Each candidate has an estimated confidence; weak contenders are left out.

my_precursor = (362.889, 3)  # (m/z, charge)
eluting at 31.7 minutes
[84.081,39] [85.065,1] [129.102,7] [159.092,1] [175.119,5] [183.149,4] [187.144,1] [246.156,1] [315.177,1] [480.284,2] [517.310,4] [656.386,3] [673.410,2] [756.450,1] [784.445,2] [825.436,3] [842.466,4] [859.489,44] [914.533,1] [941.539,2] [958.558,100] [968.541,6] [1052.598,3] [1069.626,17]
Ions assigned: {"Imm-K-NH3": 84.081, "Imm-W": 159.092, "y1": 175.119, "y2": 246.156, "int. RGT": 315.177, "y5": 517.310, "y6-NH3": 656.386, "y6": 673.410, "y7-NH3": 842.466, "y7": 859.489, "y8-NH3": 941.539, "y8": 958.558}
Hits:
1) KVWRGTLAR [99%]
Mods: none
Formula: C49H83N17O11
Explained intensity: 81%
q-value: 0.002
Protein: Unconventional myosin-Id (MYO1D, O94832)
Position in protein: 707-715

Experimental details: Sample origin: Homo sapiens. Recorded for this sample: material: ovarian tumor tissue; clinical group: high-grade serous ovarian carcinoma; extract: MHC class I immunoprecipitated peptides (W6/32). Enzyme: none (no digestion step). Mass spectrometer: Q Exactive HF.